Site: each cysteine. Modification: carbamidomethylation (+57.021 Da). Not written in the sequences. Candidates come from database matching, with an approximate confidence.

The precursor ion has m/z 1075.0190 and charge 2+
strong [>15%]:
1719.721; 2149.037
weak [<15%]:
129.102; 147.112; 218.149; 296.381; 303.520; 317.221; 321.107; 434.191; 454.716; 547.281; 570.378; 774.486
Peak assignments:
147.112 → y1 +K
218.149 → y2 +A
317.221 → y3 +V
321.107 → b2 +(fo)-EY
434.191 → b3 +L
547.281 → b4 +L
1719.721 → b14
129.102 → y1-H2O
2149.037 → prec
Possible peptides:
#1 (fo)-EYLLEEEQRGGEEEIVAK [40%]
Observed mass: 2148.023 Da

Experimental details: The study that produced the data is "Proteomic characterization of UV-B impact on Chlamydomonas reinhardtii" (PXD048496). Material from Chlamydomonas reinhardtii was analysed. The sample: material: cells, membrane-enriched pellet; treatment: control (UV-B blocked); time: 16 h; medium: High Salt Medium. Protease: trypsin. Instrument of acquisition: Q Exactive HF.